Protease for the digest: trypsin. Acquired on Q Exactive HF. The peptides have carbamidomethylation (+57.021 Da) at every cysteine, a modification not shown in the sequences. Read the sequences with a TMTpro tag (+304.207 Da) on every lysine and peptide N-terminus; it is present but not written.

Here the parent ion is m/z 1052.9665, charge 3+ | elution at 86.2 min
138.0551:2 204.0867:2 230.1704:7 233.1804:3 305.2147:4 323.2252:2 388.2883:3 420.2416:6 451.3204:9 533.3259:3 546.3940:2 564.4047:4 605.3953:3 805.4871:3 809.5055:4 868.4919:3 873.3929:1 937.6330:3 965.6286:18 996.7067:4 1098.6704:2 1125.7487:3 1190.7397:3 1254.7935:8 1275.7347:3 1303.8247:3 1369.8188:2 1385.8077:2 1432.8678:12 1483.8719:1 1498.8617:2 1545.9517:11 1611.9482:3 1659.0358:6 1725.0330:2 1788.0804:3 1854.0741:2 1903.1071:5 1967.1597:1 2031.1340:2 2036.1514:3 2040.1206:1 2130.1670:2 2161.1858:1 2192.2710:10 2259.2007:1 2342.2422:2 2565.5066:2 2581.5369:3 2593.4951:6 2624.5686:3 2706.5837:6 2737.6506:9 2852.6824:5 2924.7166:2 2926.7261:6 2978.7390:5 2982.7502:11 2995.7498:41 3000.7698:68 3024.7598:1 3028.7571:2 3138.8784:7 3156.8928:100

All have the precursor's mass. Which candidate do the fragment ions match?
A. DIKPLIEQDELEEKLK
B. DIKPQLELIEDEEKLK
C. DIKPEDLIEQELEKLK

DIKPQLELIEDEEKLK, labeled B. b and y ions matched in the spectrum: 17 for A, 27 for B and 13 for C.

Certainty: confident, 99%
Annotated peaks: y1 at 451.3204; y2 at 564.4047; y3 at 996.7067; y4 at 1125.7487; y5 at 1254.7935; y6 at 1369.8188; y7 at 1498.8617; y8 at 1611.9482; y9 at 1725.0330; y10 at 1854.0741; y11 at 1967.1597; y13 at 2192.2710; y14 at 2624.5686; y15 at 2737.6506; b1 at 420.2416; b2 at 533.3259; b3 at 965.6286; b5 at 1190.7397; b6 at 1303.8247; b7 at 1432.8678; b8 at 1545.9517; b9 at 1659.0358; b10 at 1788.0804; b11 at 1903.1071; b13 at 2161.1858; b14 at 2593.4951; b15 at 2706.5837; y2-H2O at 546.3940; a3 at 937.6330; a14 at 2565.5066; prec at 3156.8928; intact tag at 305.2147